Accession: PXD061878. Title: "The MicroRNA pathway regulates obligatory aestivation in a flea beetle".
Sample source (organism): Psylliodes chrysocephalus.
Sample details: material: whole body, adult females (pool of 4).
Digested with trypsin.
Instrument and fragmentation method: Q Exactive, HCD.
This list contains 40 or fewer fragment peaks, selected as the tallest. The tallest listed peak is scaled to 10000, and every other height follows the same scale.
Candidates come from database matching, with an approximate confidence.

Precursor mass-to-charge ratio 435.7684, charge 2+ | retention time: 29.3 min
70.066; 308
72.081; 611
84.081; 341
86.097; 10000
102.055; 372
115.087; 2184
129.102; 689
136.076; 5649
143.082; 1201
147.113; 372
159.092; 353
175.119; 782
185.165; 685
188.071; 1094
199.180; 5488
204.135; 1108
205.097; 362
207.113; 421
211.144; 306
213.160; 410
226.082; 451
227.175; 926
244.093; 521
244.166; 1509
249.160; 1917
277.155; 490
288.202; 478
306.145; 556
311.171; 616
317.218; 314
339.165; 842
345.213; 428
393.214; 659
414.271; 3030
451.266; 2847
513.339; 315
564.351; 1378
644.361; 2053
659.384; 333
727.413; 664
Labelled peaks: 147.113 y1 +K, 244.166 y2 +P, 345.213 y3 +T, 644.361 y6 +GIE, 227.175 b2 +II, 129.102 y1-H2O, 199.180 a2, 70.066 imm(P), 84.081 imm(K-NH3), 86.097 imm(L/I), 102.055 imm(E)
Peptide matches:
* IIGIETPK (95%)
Elemental formula: C40H71N9O12 | Mass error: +0.0 ppm | Share of listed intensity explained: 42% | Bond coverage: 4 of 7 | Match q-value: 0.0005 | Species: Psylliodes chrysocephalus | Neutral mass: 869.522 Da
Probable second peptide in the scan: AAYIYIR/2 at m/z 435.25, with 143.082 b2, 175.119 y1, 288.202 y2, 306.145 b3, 451.266 y3, 564.351 y4, 727.413 y5